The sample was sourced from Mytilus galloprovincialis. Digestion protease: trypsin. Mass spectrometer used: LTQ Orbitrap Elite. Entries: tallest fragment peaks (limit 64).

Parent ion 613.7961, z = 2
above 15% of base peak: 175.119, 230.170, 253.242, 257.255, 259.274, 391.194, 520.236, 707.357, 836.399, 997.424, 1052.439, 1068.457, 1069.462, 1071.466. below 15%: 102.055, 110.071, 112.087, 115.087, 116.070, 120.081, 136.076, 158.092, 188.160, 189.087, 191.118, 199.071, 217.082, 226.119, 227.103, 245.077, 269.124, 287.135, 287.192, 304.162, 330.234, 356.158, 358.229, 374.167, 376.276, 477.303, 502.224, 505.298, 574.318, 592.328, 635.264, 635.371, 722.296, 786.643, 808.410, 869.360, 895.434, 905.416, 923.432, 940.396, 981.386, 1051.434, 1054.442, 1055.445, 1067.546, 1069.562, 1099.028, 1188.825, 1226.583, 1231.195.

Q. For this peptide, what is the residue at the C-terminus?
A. R, arginine.

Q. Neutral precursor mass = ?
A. 1225.578 Da, which is the difference m/z − 1.00728 multiplied by 2.

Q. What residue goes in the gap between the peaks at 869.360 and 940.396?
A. gap=71.036; residue=alanine (A); residue mass=71.037

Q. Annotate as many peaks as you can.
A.
  175.119 y(1) +R
  304.162 y(2) +E
  391.194 y(3) +S
  520.236 y(4) +E
  635.264 y(5) +D
  722.296 y(6) +S
  869.360 y(7) +F
  940.396 y(8) +A
  287.192 b(1) +(+229.16)-G
  358.229 b(2) +A
  505.298 b(3) +F
  592.328 b(4) +S
  707.357 b(5) +D
  836.399 b(6) +E
  923.432 b(7) +S
  158.092 y(1)-NH3
  287.135 y(2)-NH3
  374.167 y(3)-NH3
  502.224 y(4)-H2O
  574.318 b(4)-H2O
  905.416 b(7)-H2O
  330.234 a(2)
  477.303 a(3)
  895.434 a(7)
  1226.583 p
  102.055 immonium E
  112.087 immonium R-NH3
  120.081 immonium F
  230.170 intact tag

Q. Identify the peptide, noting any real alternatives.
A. (+229.16)-GAFSDESER (near certain)